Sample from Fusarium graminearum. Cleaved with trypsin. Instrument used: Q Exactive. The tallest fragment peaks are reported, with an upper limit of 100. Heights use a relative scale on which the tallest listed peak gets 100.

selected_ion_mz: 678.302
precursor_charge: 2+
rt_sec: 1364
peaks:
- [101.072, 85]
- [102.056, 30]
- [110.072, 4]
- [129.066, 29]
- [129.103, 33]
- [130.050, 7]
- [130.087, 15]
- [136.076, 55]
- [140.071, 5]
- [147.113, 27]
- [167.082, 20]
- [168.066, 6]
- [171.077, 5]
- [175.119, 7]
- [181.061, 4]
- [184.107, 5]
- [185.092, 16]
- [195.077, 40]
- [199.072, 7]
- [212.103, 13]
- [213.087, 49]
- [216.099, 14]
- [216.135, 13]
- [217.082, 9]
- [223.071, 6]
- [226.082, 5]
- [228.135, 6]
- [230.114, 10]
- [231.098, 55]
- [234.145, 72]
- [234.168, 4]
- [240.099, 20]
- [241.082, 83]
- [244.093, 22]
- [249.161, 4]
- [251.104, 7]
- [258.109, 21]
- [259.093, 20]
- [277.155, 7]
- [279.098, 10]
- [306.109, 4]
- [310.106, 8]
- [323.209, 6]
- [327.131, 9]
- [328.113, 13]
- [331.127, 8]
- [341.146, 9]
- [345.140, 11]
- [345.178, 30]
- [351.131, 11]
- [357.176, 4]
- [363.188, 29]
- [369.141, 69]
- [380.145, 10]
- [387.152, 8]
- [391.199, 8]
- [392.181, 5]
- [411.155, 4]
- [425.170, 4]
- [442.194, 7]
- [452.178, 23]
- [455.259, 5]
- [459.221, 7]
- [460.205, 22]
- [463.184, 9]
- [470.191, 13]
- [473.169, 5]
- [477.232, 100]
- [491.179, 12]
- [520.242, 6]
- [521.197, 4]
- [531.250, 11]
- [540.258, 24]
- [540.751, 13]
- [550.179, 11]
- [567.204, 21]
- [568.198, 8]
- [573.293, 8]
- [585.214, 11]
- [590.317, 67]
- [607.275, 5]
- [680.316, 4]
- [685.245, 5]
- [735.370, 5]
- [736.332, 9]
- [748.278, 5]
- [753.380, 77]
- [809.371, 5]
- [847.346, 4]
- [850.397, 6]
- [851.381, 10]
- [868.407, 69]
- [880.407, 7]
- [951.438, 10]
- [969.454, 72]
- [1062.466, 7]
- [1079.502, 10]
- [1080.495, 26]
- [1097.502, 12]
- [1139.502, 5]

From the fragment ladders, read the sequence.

The neutral mass is 1354.589 Da for the 2+ precursor at m/z 678.302.

The y ions, taken from the C-terminus, build up from water plus a proton (19.018):
y1 147.113: +128.095 = K
y2 234.145: +87.032 = S
y3 363.188: +129.043 = E
y4 477.232: +114.044 = N
y5 590.317: +113.085 = L/I
y6 753.380: +163.063 = Y
y7 868.407: +115.027 = D
y8 969.454: +101.047 = T
What remains between the final y ion and the whole peptide (MH+)? 386.14 = residues left unassigned

b ions, from the N-terminus, starting at a proton (1.007):
b2 259.093: +258.086 = perhaps E + E
b3 387.152: +128.059 = Q

Sequence with mass gaps: [gap 258.086]QTDYLNESK. Any L could be I.

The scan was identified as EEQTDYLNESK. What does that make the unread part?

The gap of 258.086 is EE, calculated 258.085.
Its calculated mass is 1354.589 Da, and the precursor gives 1354.589.

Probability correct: 99%
Explained peaks: 477.232 is y4, 101.072 is imm(Q), 241.082 is b2-H2O, 753.380 is y6, 969.454 is y8, 234.145 is y2, 868.407 is y7, 369.141 is b3-H2O, 590.317 is y5, 231.098 is a2, 136.076 is imm(Y), 129.103 is y1-H2O, 345.178 is y3-H2O, 102.056 is a1, 363.188 is y3, 147.113 is y1, 1080.495 is y9-NH3, 540.258 is y9-H2O 2+, 244.093 is internal NE, 460.205 is y4-NH3, 258.109 is internal EQ, 240.099 is internal EQ-H2O, 259.093 is b2, 130.087 is y1-NH3, 216.099 is internal NE-CO, 540.751 is y9-NH3 2+, 212.103 is internal QT-H2O, 470.191 is b4-H2O, 216.135 is y2-H2O, 345.140 is internal QTD, 585.214 is b5-H2O, 1079.502 is y9-H2O, 380.145 is internal TDY, 279.098 is internal DY, 230.114 is internal QT, 851.381 is y7-NH3, 951.438 is y8-H2O, 327.131 is internal QTD-H2O, 217.082 is internal TD, 331.127 is internal NES, 387.152 is b3, 391.199 is internal YLN, 573.293 is y5-NH3, 199.072 is internal TD-H2O, 251.104 is internal DY-CO, 459.221 is y4-H2O, 277.155 is internal YL, 228.135 is internal LN, 850.397 is y7-H2O, 520.242 is internal YLNE, 392.181 is internal DYL, 748.278 is b6-H2O, 735.370 is y6-H2O, 226.082 is internal NE-H2O, 249.161 is internal YL-CO, 357.176 is internal LNE